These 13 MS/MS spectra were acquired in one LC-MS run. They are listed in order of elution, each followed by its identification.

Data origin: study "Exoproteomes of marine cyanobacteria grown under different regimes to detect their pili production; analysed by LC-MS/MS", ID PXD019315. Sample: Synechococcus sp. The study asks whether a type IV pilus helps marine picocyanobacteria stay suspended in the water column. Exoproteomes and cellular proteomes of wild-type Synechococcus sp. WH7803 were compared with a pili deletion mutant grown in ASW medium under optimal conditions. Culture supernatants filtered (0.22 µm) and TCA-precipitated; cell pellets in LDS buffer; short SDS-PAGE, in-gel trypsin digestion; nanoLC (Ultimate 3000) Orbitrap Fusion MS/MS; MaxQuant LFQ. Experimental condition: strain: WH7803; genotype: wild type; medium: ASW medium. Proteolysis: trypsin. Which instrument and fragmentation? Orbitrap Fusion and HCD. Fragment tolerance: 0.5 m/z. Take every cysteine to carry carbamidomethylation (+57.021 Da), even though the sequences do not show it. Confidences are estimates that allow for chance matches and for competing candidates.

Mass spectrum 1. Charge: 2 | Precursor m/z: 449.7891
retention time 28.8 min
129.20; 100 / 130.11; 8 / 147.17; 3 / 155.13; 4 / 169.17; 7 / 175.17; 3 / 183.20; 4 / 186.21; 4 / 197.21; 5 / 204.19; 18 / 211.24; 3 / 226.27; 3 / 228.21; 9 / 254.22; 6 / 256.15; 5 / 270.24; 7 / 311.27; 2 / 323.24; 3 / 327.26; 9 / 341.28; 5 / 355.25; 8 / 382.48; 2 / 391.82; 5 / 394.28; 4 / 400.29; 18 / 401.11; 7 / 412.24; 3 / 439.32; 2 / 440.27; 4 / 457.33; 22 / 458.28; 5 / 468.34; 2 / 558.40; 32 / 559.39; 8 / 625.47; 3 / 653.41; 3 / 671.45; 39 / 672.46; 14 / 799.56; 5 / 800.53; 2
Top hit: VKITGPVGK
Confidence: confident
Assignments: 147.17 [y1]; 204.19 [y2]; 400.29 [y4]; 457.33 [y5]; 558.40 [y6]; 671.45 [y7]; 799.56 [y8]; 228.21 [b2]; 341.28 [b3]; 129.20 [y1-H2O]; 186.21 [y2-H2O]; 439.32 [y5-H2O]; 440.27 [y5-NH3]; 653.41 [y7-H2O]; 327.26 [y7-H2O 2+]; 211.24 [b2-NH3]; 323.24 [b3-H2O]; 401.11 [y4 isotope]; 458.28 [y5 isotope]; 559.39 [y6 isotope]; 672.46 [y7 isotope]; 800.53 [y8 isotope]

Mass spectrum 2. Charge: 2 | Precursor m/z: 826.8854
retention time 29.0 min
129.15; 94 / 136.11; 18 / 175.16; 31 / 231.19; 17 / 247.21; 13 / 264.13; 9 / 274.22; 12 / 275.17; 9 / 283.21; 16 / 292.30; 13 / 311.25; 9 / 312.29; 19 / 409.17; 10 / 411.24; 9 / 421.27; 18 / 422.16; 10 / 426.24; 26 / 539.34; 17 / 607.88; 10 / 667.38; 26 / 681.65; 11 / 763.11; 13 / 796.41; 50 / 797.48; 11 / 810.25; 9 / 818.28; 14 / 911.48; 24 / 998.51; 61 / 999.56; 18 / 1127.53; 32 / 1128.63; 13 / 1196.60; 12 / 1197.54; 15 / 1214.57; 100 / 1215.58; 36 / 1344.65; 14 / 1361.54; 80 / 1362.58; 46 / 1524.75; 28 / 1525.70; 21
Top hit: KYFSESDEQINHR
Confidence: confident
Assignments: 175.16 [y1]; 312.29 [y2]; 426.24 [y3]; 539.34 [y4]; 667.38 [y5]; 796.41 [y6]; 911.48 [y7]; 998.51 [y8]; 1127.53 [y9]; 1214.57 [y10]; 607.88 [y10 2+]; 1361.54 [y11]; 681.65 [y11 2+]; 1524.75 [y12]; 763.11 [y12 2+]; 292.30 [b2]; 409.17 [y3-NH3]; 1196.60 [y10-H2O]; 1197.54 [y10-NH3]; 1344.65 [y11-NH3]; 274.22 [b2-H2O]; 421.27 [b3-H2O]; 264.13 [a2]; 411.24 [a3]; 136.11 [Imm-Y]; 797.48 [y6 isotope]; 999.56 [y8 isotope]; 1128.63 [y9 isotope]; 1215.58 [y10 isotope]; 1362.58 [y11 isotope]; 1525.70 [y12 isotope]

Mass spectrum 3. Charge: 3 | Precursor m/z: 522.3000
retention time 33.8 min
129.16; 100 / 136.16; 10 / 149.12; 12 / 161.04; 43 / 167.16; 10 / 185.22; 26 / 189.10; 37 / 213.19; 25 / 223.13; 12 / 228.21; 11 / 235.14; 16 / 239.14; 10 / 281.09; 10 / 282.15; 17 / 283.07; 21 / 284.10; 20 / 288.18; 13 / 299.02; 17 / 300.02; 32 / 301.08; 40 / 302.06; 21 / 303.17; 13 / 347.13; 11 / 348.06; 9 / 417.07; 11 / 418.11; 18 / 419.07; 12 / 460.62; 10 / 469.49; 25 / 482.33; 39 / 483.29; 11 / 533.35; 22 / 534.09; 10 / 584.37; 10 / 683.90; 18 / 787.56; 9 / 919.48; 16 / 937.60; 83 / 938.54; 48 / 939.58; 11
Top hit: GMVLVKPGSITPHTK
Confidence: probable
Assignments: 482.33 [y4]; 281.09 [y8 3+]; 937.60 [y9]; 469.49 [y9 2+]; 189.10 [b2]; 288.18 [b3]; 129.16 [y1-H2O]; 161.04 [a2]; 533.35 [y10 2+ or b11-H2O 2+]; 483.29 [y4 isotope]; 938.54 [y9 isotope]

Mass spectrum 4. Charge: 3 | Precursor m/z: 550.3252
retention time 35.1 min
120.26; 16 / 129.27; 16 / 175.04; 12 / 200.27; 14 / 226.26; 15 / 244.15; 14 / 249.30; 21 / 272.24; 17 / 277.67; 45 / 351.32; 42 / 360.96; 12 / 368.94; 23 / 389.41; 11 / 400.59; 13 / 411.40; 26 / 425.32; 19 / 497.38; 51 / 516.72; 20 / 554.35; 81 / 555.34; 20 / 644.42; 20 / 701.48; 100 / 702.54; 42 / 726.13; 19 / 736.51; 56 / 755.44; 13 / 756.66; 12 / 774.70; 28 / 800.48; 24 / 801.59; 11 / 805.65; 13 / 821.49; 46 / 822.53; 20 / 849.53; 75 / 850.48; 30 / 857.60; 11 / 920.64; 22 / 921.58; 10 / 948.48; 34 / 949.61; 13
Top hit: TPLRPGGGIVFGPKPR
Confidence: confident
Assignments: 175.04 [y1]; 272.24 [y2]; 497.38 [y4]; 249.30 [y4 2+]; 554.35 [y5]; 277.67 [y5 2+]; 701.48 [y6]; 351.32 [y6 2+]; 800.48 [y7]; 726.13 [y14 2+]; 774.70 [y15 2+]; 516.72 [y15 3+]; 736.51 [b8]; 368.94 [b8 2+]; 849.53 [b9]; 425.32 [b9 2+]; 948.48 [b10]; 120.26 [Imm-F]; 555.34 [y5 isotope]; 702.54 [y6 isotope]; 801.59 [y7 isotope]; 850.48 [b9 isotope]; 949.61 [b10 isotope]

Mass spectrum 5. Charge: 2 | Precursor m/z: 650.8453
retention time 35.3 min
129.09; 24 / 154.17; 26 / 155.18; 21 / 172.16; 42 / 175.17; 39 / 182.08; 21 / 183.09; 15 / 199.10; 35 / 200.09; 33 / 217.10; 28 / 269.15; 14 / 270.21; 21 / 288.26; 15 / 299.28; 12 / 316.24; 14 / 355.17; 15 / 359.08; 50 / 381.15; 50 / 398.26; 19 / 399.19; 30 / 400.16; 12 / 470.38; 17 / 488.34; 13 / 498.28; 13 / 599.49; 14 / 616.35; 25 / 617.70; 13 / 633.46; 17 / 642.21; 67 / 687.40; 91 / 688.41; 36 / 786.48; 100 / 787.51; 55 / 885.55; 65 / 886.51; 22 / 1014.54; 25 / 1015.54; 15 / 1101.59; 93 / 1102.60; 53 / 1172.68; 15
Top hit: QASEVVAQEALR
Confidence: confident
Assignments: 175.17 [y1]; 288.26 [y2]; 359.08 [y3]; 488.34 [y4]; 616.35 [y5]; 687.40 [y6]; 786.48 [y7]; 885.55 [y8]; 1014.54 [y9]; 1101.59 [y10]; 1172.68 [y11]; 470.38 [y4-H2O]; 182.08 [b2-H2O]; 269.15 [b3-H2O]; 398.26 [b4-H2O]; 399.19 [b4-NH3]; 498.28 [b5-NH3]; 172.16 [a2]; 270.21 [y2-H2O or b3-NH3]; 642.21 [parent-H2O 2+]; 688.41 [y6 isotope]; 787.51 [y7 isotope]; 886.51 [y8 isotope]; 1015.54 [y9 isotope]; 1102.60 [y10 isotope]

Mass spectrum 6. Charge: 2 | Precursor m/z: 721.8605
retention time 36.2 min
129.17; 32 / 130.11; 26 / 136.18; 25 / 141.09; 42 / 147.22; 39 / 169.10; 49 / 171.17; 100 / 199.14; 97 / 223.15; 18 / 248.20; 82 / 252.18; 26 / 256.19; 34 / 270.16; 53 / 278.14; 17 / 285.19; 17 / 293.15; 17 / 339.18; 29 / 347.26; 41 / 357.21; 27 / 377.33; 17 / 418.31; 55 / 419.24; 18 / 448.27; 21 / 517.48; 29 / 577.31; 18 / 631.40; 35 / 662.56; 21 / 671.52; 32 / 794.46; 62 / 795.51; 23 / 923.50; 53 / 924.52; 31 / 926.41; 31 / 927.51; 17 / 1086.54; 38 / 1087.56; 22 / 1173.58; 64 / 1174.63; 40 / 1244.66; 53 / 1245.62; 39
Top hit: TPASYEYNVAVTK
Confidence: confident
Assignments: 147.22 [y1]; 248.20 [y2]; 347.26 [y3]; 418.31 [y4]; 517.48 [y5]; 631.40 [y6]; 794.46 [y7]; 923.50 [y8]; 1086.54 [y9]; 1173.58 [y10]; 1244.66 [y11]; 671.52 [y12 2+]; 199.14 [b2]; 270.16 [b3]; 357.21 [b4]; 926.41 [b8]; 129.17 [y1-H2O]; 662.56 [y12-H2O 2+]; 252.18 [b3-H2O]; 339.18 [b4-H2O]; 171.17 [a2]; 136.18 [Imm-Y]; 419.24 [y4 isotope]; 795.51 [y7 isotope]; 924.52 [y8 isotope]; 927.51 [b8 isotope]; 1087.56 [y9 isotope]; 1174.63 [y10 isotope]; 1245.62 [y11 isotope]

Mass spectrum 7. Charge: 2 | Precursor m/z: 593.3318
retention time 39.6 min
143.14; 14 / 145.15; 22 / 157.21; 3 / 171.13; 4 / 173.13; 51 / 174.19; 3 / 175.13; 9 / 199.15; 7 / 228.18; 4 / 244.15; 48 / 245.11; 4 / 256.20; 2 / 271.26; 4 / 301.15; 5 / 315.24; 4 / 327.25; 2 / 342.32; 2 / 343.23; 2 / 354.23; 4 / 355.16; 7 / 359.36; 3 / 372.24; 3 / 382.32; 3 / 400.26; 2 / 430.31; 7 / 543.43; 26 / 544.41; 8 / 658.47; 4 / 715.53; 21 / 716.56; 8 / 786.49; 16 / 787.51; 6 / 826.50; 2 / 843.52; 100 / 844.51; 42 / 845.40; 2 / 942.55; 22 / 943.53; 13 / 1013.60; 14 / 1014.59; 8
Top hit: TAAVGAGDIAALR
Confidence: confident
Assignments: 175.13 [y1]; 359.36 [y3]; 430.31 [y4]; 543.43 [y5]; 658.47 [y6]; 715.53 [y7]; 786.49 [y8]; 843.52 [y9]; 942.55 [y10]; 1013.60 [y11]; 173.13 [b2]; 244.15 [b3]; 343.23 [b4]; 400.26 [b5]; 157.21 [y1-H2O]; 271.26 [y2-NH3]; 342.32 [y3-NH3]; 826.50 [y9-NH3]; 382.32 [b5-H2O]; 145.15 [a2]; 315.24 [a4]; 372.24 [a5]; 544.41 [y5 isotope]; 716.56 [y7 isotope]; 787.51 [y8 isotope]; 844.51 [y9 isotope]; 943.53 [y10 isotope]; 1014.59 [y11 isotope]

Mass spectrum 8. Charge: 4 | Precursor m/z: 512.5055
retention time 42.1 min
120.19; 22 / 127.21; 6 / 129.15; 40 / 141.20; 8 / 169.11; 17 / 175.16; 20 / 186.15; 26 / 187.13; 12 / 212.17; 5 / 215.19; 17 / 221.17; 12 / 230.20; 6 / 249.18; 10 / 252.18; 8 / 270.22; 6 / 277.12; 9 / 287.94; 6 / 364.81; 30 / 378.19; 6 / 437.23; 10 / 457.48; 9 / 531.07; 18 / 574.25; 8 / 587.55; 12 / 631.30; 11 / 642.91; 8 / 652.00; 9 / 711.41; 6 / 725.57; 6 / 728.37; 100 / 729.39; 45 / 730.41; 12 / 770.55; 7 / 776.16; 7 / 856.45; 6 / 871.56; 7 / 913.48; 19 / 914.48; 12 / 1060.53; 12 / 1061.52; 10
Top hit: VDNPATFELFGKPGHFDR
Confidence: confident
Assignments: 175.16 [y1]; 437.23 [y3]; 574.25 [y4]; 287.94 [y4 2+]; 631.30 [y5]; 728.37 [y6]; 364.81 [y6 2+]; 856.45 [y7]; 913.48 [y8]; 457.48 [y8 2+]; 1060.53 [y9]; 531.07 [y9 2+]; 652.00 [y11 2+]; 725.57 [y12 2+]; 776.16 [y13 2+]; 215.19 [b2]; 249.18 [b5 2+]; 711.41 [y6-NH3]; 642.91 [y11-H2O 2+]; 587.55 [y10 2+ or b11-H2O 2+]; 120.19 [Imm-F]; 729.39 [y6 isotope]; 914.48 [y8 isotope]; 1061.52 [y9 isotope]

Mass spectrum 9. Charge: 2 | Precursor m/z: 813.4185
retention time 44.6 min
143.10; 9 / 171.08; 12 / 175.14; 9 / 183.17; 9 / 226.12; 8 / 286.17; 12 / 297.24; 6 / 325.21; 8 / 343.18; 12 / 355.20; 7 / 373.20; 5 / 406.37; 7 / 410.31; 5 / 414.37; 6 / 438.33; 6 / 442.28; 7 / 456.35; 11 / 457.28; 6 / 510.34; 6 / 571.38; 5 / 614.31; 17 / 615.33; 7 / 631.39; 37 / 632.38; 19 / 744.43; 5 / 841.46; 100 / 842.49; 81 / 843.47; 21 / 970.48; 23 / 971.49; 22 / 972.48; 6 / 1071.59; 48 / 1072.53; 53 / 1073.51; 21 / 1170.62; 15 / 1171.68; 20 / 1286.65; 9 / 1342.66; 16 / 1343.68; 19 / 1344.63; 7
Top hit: LGIGDVTEPLPQACR
Confidence: confident
Assignments: 175.14 [y1]; 406.37 [y3]; 631.39 [y5]; 744.43 [y6]; 841.46 [y7]; 970.48 [y8]; 1071.59 [y9]; 1170.62 [y10]; 1342.66 [y12]; 171.08 [b2]; 456.35 [b5]; 614.31 [y5-NH3]; 438.33 [b5-H2O]; 143.10 [a2]; 615.33 [y5-NH3 isotope]; 632.38 [y5 isotope]

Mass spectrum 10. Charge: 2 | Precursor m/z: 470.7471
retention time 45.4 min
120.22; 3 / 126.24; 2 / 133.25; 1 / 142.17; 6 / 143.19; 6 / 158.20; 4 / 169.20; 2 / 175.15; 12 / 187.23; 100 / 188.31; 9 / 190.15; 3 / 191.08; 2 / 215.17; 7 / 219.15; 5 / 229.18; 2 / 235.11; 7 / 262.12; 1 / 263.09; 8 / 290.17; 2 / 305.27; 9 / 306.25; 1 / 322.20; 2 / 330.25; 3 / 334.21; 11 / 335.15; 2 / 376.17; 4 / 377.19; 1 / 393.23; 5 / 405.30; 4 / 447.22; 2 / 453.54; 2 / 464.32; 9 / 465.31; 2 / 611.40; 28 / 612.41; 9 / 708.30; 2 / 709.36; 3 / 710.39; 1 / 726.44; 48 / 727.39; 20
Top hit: TIDFAAFR
Confidence: confident
Assignments: 175.15 [y1]; 322.20 [y2]; 393.23 [y3]; 464.32 [y4]; 611.40 [y5]; 726.44 [y6]; 215.17 [b2]; 330.25 [b3]; 158.20 [y1-NH3]; 305.27 [y2-NH3]; 376.17 [y3-NH3]; 447.22 [y4-NH3]; 709.36 [y6-NH3]; 187.23 [a2]; 120.22 [Imm-F]; 377.19 [y3-NH3 isotope]; 465.31 [y4 isotope]; 612.41 [y5 isotope]; 710.39 [y6-NH3 isotope]; 727.39 [y6 isotope]

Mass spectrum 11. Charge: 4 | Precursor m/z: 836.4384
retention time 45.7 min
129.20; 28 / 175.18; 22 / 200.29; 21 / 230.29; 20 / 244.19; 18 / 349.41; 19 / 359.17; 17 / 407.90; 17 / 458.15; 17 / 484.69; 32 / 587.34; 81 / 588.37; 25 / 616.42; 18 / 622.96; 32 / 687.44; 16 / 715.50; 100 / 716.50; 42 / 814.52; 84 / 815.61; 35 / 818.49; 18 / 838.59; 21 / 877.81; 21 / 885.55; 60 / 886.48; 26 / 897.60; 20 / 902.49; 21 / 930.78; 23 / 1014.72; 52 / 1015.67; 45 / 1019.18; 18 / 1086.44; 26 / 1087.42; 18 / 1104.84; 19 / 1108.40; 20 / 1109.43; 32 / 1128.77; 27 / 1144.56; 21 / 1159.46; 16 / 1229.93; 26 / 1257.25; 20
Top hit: KSVVTTVVTAADAAGRFPSQNDLEAVQGNIQR
Confidence: probable
Assignments: 175.18 [y1]; 587.34 [y5]; 885.55 [y8]; 1014.72 [y9]; 1086.44 [y20 2+]; 616.42 [b6]; 1229.93 [b24 2+]; 897.60 [b9-H2O]; 407.90 [b8 2+ or y7 2+]; 715.50 [b7 or y6]; 814.52 [y7 or b8]; 588.37 [y5 isotope]

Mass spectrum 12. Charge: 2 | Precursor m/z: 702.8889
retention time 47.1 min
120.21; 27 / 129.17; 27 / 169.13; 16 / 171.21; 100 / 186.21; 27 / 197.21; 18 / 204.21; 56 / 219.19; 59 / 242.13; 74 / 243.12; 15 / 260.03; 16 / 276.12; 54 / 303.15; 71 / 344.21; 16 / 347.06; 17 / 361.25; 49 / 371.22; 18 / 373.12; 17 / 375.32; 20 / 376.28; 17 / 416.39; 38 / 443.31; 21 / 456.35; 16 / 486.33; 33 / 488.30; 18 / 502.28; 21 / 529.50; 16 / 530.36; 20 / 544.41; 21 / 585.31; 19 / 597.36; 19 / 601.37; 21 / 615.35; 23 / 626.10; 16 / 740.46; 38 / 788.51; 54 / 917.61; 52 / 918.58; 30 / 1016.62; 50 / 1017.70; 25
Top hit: IGAFVESGDILVGK
Confidence: confident
Assignments: 204.21 [y2]; 303.15 [y3]; 416.39 [y4]; 529.50 [y5]; 788.51 [y8]; 917.61 [y9]; 1016.62 [y10]; 171.21 [b2]; 242.13 [b3]; 488.30 [b5]; 129.17 [y1-H2O]; 186.21 [y2-H2O]; 371.22 [b4-H2O]; 361.25 [a4]; 120.21 [Imm-F]; 918.58 [y9 isotope]; 1017.70 [y10 isotope]

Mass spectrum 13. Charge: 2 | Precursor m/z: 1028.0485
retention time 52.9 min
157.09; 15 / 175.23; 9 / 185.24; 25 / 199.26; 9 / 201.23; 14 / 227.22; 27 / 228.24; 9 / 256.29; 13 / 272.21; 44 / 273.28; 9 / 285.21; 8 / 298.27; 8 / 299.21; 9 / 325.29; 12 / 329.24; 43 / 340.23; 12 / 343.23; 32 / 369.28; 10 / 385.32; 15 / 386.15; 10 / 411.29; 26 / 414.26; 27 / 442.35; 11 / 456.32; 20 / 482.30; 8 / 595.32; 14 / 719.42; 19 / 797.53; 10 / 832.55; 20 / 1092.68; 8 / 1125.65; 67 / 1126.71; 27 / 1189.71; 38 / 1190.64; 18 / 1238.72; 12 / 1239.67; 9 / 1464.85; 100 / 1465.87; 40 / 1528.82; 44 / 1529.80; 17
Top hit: AIAEAAPELPLM(+15.99)LYNIPGR
Confidence: confident
Assignments: 175.23 [y1]; 329.24 [y3]; 442.35 [y4]; 719.42 [y6]; 832.55 [y7]; 1092.68 [y9]; 1189.71 [y10]; 595.32 [y10 2+]; 1528.82 [y13]; 185.24 [b2]; 256.29 [b3]; 385.32 [b4]; 456.32 [b5]; 157.09 [y1-H2O or a2]; 1190.64 [y10 isotope]; 1529.80 [y13 isotope]